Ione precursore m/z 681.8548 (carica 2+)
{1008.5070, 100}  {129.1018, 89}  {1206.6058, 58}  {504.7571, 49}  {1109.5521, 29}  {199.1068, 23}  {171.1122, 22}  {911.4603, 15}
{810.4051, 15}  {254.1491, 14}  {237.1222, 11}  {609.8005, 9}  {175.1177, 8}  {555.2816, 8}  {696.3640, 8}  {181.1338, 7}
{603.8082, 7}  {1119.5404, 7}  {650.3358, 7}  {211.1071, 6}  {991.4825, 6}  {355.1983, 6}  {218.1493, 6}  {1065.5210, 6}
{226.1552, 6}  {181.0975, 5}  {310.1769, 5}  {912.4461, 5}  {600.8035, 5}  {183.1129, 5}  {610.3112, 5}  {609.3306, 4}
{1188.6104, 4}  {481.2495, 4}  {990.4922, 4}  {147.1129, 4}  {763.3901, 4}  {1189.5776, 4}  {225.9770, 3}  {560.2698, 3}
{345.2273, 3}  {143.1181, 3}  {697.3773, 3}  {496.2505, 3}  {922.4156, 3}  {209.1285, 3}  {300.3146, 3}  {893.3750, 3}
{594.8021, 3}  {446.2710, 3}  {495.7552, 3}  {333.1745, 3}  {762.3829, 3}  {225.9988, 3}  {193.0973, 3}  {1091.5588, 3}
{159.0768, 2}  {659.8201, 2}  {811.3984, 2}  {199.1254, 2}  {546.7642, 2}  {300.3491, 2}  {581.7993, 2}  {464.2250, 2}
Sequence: [+57.0215]-VPTPTNSYTGIR (prob. 0.75)
Precursor neutral mass: 1361.695 Da
Peak labels:
{1008.5070, 100} [y9+]  {129.1018, 89} [a1+]  {1206.6058, 58} [y11+]  {504.7571, 49} [y9++]  {1109.5521, 29} [y10+]  {199.1068, 23} [internal PT]  {171.1122, 22} [internal GI]  {911.4603, 15} [y8+]
{810.4051, 15} [y7+]  {254.1491, 14} [b2+]  {237.1222, 11} [?]  {609.8005, 9} [?]  {175.1177, 8} [y1+]  {555.2816, 8} [y10++]  {696.3640, 8} [y6+]  {181.1338, 7} [?]
{603.8082, 7} [y11++]  {1119.5404, 7} [?]  {650.3358, 7} [?]  {211.1071, 6} [?]  {991.4825, 6} [y9-NH3+]  {355.1983, 6} [b3+]  {218.1493, 6} [?]  {1065.5210, 6} [?]
{226.1552, 6} [a2+]  {181.0975, 5} [internal PT-H2O]  {310.1769, 5} [?]  {912.4461, 5} [?]  {600.8035, 5} [?]  {183.1129, 5} [?]  {610.3112, 5} [?]  {609.3306, 4} [y5+]
{1188.6104, 4} [?]  {481.2495, 4} [?]  {990.4922, 4} [y9-H2O+]  {147.1129, 4} [?]  {763.3901, 4} [?]  {1189.5776, 4} [y11-NH3+]  {225.9770, 3} [?]  {560.2698, 3} [?]
{345.2273, 3} [y3+]  {143.1181, 3} [internal GI-CO]  {697.3773, 3} [?]  {496.2505, 3} [y9-NH3++]  {922.4156, 3} [?]  {209.1285, 3} [?]  {300.3146, 3} [?]  {893.3750, 3} [?]
{594.8021, 3} [y11-H2O++]  {446.2710, 3} [y4+]  {495.7552, 3} [y9-H2O++]  {333.1745, 3} [?]  {762.3829, 3} [?]  {225.9988, 3} [?]  {193.0973, 3} [?]  {1091.5588, 3} [?]
{159.0768, 2} [internal TG]  {659.8201, 2} [?]  {811.3984, 2} [?]  {199.1254, 2} [?]  {546.7642, 2} [y10-NH3++]  {300.3491, 2} [?]  {581.7993, 2} [?]  {464.2250, 2} [?]

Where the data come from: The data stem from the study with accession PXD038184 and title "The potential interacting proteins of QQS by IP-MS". Sampled organism(s): Arabidopsis thaliana. Recorded for this sample: material: anthers; time: flower stage 12-15; extract: immunoprecipitate. Proteolysis: trypsin. The measurements used LTQ as the mass spectrometer and HCD for fragmentation.